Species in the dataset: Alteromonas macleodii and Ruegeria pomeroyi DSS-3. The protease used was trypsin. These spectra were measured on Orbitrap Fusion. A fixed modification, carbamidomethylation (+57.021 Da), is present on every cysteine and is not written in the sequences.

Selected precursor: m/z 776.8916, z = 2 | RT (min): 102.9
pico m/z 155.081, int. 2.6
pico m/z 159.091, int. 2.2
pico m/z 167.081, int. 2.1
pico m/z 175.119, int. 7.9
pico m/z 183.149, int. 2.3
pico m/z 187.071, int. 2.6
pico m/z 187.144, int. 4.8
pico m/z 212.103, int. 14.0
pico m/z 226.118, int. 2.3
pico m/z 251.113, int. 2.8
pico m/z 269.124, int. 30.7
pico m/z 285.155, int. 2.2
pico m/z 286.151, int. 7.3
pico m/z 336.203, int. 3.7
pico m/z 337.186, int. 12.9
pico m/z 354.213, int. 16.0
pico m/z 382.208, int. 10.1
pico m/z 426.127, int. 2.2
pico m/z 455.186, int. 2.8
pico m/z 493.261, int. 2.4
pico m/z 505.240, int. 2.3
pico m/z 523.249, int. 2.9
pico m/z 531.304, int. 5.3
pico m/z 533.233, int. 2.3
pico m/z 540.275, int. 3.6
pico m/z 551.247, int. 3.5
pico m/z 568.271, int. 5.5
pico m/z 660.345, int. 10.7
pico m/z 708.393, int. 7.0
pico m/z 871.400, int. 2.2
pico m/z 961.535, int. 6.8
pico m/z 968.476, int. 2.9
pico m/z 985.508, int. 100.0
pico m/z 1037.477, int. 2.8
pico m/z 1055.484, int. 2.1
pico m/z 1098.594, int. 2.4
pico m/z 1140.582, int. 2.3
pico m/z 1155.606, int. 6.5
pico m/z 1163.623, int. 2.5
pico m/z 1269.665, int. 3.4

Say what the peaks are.
175.119	y_1
531.304	y_4
660.345	y_5
985.508	y_8
493.261	y_8²⁺
1098.594	y_9
1155.606	y_10
1269.665	y_11
187.071	b_2
455.186	b_5
568.271	b_6
968.476	y_8-NH3
551.247	b_6-NH3
540.275	a_6
212.103	int PN
269.124	int PNG
285.155	int NGI
382.208	int PNGI
159.091	imm W

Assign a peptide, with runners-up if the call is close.
GEPNGIPIDEWGIR (very high)

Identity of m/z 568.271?
The identity of the m/z 568.271 peak is b_6: the first 6 residues (GEPNGI), charge 1+.

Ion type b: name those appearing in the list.
b2, b5 and b6.

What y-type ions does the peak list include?
y1, y4, y5, y8, y9, y10 and y11.